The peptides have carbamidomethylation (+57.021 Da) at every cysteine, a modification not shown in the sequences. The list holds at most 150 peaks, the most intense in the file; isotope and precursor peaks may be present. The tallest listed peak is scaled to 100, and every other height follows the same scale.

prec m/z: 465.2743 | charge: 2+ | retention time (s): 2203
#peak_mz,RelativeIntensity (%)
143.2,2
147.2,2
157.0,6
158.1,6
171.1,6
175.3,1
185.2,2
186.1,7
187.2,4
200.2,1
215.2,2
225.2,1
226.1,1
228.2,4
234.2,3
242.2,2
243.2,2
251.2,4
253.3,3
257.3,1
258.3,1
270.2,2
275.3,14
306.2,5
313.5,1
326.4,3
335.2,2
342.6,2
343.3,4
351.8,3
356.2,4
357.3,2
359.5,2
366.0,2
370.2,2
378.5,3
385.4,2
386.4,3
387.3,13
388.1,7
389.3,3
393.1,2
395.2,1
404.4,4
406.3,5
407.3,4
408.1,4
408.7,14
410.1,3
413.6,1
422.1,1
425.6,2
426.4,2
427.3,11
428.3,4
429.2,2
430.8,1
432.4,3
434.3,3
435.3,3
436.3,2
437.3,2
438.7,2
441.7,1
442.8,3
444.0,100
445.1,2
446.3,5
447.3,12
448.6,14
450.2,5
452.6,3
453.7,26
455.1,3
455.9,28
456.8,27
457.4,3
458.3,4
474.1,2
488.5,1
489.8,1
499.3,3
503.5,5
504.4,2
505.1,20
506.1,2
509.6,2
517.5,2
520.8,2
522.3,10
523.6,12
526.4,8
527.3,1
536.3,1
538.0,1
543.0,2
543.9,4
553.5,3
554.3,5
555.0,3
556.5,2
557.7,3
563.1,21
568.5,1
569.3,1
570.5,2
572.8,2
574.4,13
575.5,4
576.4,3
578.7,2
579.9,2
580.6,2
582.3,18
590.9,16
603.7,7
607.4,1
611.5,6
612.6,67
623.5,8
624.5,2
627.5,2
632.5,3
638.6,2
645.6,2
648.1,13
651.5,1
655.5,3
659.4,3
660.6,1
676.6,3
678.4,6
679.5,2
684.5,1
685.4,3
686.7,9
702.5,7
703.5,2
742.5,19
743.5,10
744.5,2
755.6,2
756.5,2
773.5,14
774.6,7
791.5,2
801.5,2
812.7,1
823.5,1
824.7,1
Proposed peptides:
1) [+43.0058]-IAQAVEKK (90%)
Formula: C40H72N12O13
Error: -0.1 ppm
Matched intensity: 15%
Backbone bonds with an ion: 7 of 7
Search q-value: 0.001
Observed mass: 928.534 Da
Ion assignments: 147.2 is y1 +K | 275.3 is y2 +K | 404.4 is y3 +E | 503.5 is y4 +V | 574.4 is y5 +A | 702.5 is y6 +Q | 773.5 is y7 +A | 228.2 is b2 +[+43.0058]-IA | 356.2 is b3 +Q | 427.3 is b4 +A | 526.4 is b5 +V | 655.5 is b6 +E | 685.4 is y6-NH3 | 387.3 is y3-NH3 or y7^2 | 428.3 is b4 13C | 504.4 is y4 13C | 527.3 is b5 13C | 575.5 is y5 13C | 703.5 is y6 13C | 774.6 is y7 13C

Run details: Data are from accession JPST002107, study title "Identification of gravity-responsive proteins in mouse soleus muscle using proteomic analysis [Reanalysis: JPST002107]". Organism: Mus musculus. The digestion used trypsin. Instrument and fragmentation method: LTQ Orbitrap Elite, CID. The fragment scans are low resolution (about ±0.5 m/z).